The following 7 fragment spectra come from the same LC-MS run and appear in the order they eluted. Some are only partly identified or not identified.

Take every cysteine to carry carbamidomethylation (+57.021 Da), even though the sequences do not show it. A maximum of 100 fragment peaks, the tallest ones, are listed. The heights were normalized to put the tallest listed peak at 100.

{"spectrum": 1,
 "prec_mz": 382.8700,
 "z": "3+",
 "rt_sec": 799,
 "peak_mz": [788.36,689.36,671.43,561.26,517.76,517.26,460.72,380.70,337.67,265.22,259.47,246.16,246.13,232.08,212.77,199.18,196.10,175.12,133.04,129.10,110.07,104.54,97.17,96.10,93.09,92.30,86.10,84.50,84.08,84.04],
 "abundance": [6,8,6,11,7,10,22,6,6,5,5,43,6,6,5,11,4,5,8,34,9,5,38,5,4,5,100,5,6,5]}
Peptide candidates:
- ILCAKAEN(deam)AR, firm
Peak identities:
- y(1), 175.12
- y(2), 246.16
- y(5), 561.26
- y(6), 689.36
- y(7)++, 380.70
- y(8)++, 460.72
- y(9)++, 517.26
- a(2), 199.18
- CA internal, 232.08
- immonium E-H2O, 84.04
- immonium K-NH3, 84.08
- immonium L/I, 86.10
- immonium C(cam), 133.04

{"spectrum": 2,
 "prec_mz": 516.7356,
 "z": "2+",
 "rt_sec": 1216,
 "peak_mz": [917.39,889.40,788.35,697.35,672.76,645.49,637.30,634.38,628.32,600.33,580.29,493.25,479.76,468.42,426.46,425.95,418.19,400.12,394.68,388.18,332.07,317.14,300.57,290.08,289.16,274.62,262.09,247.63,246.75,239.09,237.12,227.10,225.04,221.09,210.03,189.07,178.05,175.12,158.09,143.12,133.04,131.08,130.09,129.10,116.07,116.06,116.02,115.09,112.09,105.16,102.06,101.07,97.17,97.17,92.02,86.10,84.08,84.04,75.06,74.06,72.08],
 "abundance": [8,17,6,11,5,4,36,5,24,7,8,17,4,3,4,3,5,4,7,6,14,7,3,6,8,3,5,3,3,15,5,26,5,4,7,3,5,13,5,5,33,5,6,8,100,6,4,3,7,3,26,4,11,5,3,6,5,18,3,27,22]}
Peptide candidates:
- CTRPICEP, good
Peak identities:
- y(1), 116.07
- b(2), 262.09
- b(3), 418.19
- b(5), 628.32
- b(6), 788.35
- b(6)++, 394.68
- b(7), 917.39
- y(2)-H2O, 227.10
- a(1), 133.04
- a(5), 600.33
- a(7), 889.40
- immonium T, 74.06
- immonium E-H2O, 84.04
- immonium L/I, 86.10
- immonium E, 102.06
- immonium R-NH3, 112.09

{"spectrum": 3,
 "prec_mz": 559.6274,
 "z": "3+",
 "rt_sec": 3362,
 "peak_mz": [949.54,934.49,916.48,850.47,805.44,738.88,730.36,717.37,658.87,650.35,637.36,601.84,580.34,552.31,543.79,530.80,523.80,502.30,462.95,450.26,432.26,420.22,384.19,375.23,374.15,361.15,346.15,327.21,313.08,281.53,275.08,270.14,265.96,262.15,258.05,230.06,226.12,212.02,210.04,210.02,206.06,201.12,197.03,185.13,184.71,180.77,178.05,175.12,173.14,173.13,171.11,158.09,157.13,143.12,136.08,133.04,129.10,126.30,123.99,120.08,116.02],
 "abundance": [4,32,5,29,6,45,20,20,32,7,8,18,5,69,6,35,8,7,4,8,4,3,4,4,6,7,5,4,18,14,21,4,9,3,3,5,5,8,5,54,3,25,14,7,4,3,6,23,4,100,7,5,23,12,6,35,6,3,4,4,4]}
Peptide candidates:
- SLCNVGFGR(cit)PRVASR, fair
- SLCNVGFGRPR(cit)VASR, speculative
Peak identities (best match):
- y(1), 175.12
- y(2), 262.15
- y(4), 432.26
- y(8)++, 450.26
- y(9)++, 523.80
- y(10)++, 552.31
- y(11)++, 601.84
- y(12)++, 658.87
- y(13)++, 738.88
- b(2), 201.12
- b(3), 361.15
- y(1)-NH3, 158.09
- y(10)-NH3++, 543.79
- y(12)-NH3++, 650.35
- y(13)-NH3++, 730.36
- a(2), 173.13
- VA-CO internal, 143.12
- VA internal, 171.11
- CN internal, 275.08
- CNV internal, 374.15
- immonium F, 120.08
- immonium C(cam), 133.04

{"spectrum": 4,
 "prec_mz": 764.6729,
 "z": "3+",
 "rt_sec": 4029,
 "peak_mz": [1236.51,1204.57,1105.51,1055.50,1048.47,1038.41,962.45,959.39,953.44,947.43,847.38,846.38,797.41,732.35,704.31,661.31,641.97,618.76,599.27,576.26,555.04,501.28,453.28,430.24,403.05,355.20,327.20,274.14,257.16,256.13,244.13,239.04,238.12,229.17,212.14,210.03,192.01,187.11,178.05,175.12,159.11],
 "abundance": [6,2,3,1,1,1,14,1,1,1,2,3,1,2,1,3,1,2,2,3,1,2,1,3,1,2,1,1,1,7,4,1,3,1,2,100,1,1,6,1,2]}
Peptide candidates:
- R(cit)VPVPSCCVPTSSCQPSCGR, speculative
Peak identities:
- y(1), 175.12
- y(5), 576.26
- y(6), 704.31
- y(9), 1038.41
- y(11), 1236.51
- y(11)++, 618.76
- b(2), 257.16
- b(4), 453.28
- a(2), 229.17

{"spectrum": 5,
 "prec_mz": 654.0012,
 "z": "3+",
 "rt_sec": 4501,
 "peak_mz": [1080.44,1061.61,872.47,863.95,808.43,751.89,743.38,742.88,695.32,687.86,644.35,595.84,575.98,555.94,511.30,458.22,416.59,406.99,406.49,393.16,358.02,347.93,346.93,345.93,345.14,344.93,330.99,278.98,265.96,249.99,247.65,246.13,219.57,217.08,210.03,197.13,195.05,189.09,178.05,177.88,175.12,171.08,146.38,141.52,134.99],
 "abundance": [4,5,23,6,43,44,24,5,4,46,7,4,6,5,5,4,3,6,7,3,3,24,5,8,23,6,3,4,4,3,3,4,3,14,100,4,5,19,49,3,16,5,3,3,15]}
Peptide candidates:
- SEQLQSCQAEIIELRR, good
Peak identities:
- y(1), 175.12
- y(10)++, 644.35
- y(11)++, 687.86
- y(12)++, 751.89
- y(13)++, 808.43
- y(14)++, 872.47
- b(2), 217.08
- b(3), 345.14
- b(4), 458.22
- y(12)-H2O++, 742.88
- y(12)-NH3++, 743.38
- y(14)-NH3++, 863.95
- a(2), 189.09

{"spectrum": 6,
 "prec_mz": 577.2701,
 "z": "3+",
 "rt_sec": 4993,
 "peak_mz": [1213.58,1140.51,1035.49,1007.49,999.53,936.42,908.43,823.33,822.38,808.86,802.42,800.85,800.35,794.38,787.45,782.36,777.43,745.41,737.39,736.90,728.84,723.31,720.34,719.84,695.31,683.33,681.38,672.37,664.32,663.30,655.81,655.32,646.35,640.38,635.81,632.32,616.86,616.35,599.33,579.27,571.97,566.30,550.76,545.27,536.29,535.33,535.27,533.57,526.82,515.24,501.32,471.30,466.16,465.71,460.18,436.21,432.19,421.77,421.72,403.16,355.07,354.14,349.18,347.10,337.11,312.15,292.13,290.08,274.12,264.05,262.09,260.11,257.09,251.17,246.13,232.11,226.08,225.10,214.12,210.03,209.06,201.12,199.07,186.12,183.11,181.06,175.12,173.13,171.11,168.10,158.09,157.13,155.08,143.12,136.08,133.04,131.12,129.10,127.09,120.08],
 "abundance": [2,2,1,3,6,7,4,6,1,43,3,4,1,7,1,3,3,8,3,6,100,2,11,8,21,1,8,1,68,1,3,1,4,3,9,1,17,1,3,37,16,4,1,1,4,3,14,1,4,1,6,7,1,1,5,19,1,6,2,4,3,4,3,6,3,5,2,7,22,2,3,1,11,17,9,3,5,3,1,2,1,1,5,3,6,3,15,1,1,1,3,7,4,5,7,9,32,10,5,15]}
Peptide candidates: none found

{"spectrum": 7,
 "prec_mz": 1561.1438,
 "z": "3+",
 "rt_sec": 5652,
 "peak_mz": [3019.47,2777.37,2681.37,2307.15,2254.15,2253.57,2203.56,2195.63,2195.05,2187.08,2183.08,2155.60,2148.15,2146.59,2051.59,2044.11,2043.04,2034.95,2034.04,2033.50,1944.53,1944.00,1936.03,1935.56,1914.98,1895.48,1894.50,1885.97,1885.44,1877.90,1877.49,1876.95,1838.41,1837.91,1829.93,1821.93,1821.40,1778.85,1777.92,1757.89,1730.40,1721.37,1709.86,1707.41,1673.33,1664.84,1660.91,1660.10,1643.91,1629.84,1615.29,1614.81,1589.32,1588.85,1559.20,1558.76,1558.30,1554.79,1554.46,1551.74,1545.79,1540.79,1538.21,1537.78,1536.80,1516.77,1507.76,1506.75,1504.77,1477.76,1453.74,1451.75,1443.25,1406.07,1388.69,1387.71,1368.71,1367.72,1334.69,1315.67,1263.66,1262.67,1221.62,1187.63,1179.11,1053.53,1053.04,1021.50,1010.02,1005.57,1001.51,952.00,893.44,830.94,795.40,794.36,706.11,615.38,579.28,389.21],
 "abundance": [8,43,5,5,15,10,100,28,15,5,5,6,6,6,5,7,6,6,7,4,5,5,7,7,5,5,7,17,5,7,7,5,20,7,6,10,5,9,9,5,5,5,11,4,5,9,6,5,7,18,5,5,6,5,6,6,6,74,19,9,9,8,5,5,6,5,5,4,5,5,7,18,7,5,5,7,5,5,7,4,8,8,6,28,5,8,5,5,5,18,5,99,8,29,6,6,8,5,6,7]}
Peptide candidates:
- YSSQLSQVQSLITN(deam)VESQLAEIRSDLERQNQEYQVLLDVR via the M+1 peak, fair
- YSSQLSQVQSLITNVESQLAEIRSDLERQNQEYQVLLDVR via the M+2 peak, speculative
- YSSQLSQVQSLITNVESQ(deam)LAEIRSDLERQNQEYQVLLDVR via the M+1 peak, speculative
Peak identities (best match):
- y(3), 389.21
- y(5), 615.38
- y(8), 1005.57
- y(10), 1262.67
- y(12), 1504.77
- y(13)++, 830.94
- y(15)++, 952.00
- y(17)++, 1053.04
- y(19)++, 1187.63
- y(24)++, 1451.75
- y(29)++, 1730.40
- y(33)++, 1944.00
- b(5), 579.28
- b(7), 794.36
- b(8), 893.44
- b(9), 1021.50
- b(11), 1221.62
- b(12), 1334.69
- b(21), 2307.15
- b(30)++, 1709.86
- b(32)++, 1838.41
- b(35)++, 2033.50
- b(37)++, 2146.59
- y(15)-NH3, 1885.97
- y(19)-NH3++, 1179.11
- y(24)-NH3++, 1443.25
- y(25)-NH3++, 1507.76
- y(27)-NH3++, 1614.81
- y(28)-H2O++, 1664.84
- y(29)-H2O++, 1721.37
- y(30)-H2O++, 1777.92
- y(31)-NH3++, 1821.93
- y(35)-NH3++, 2043.04
- prec-H2O+++, 1554.79
- y(17)++ 13C, 1053.53

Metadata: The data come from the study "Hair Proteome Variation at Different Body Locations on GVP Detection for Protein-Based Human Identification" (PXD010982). The biological material was derived from Homo sapiens. The study examines how the hair proteome varies between body locations (head, arm, pubic) and whether this affects detection of genetically variant peptides used for protein-based human identification. Single one-inch hairs from three individuals, four replicate hairs per body location, were analysed by bottom-up proteomics, including one replicate set prepared by protein/DNA co-extraction. Single hairs solubilised by ultrasonication in DTT/ammonium bicarbonate/sodium dodecanoate, alkylated, detergent removed by ethyl acetate extraction, spin-filter concentrated, trypsin digested; nano-LC C18 107-min gradient, Q Exactive Plus, positive mode, data-dependent top-10 HCD. Recorded for this sample: material: hair. Enzyme used for proteolysis: trypsin. The spectra were recorded with HCD fragmentation.